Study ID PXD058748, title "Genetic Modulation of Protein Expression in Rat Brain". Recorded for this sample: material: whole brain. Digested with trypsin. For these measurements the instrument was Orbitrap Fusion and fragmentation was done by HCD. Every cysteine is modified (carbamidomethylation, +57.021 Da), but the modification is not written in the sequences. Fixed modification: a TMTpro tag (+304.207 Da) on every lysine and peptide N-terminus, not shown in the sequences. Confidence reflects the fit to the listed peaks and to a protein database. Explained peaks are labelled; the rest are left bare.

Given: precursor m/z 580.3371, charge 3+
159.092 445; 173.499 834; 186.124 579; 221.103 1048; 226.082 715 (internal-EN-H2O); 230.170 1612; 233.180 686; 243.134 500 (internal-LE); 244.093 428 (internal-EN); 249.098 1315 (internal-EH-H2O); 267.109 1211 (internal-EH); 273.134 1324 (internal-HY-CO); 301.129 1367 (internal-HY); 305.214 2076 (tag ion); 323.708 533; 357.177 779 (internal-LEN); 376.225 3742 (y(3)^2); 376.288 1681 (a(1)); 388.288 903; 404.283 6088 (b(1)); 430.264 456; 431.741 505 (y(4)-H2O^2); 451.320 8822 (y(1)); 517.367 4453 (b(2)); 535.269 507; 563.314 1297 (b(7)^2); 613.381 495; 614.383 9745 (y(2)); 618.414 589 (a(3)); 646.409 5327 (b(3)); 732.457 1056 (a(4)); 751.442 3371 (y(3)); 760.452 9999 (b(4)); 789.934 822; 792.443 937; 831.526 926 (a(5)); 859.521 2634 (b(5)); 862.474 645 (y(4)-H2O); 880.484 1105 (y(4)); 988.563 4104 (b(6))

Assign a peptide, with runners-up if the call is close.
{"VLENVEHYK": "secure, 99%"}

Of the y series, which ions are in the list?
y1, y2, y3 and y4.

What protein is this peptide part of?
Alpha-1,3/1,6-mannosyltransferase ALG2 (Alg2, A6KJG8), residues 274 to 282.

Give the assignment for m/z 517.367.
The ion b(2) accounts for m/z 517.367: the first 2 residues (VL), charge 1+.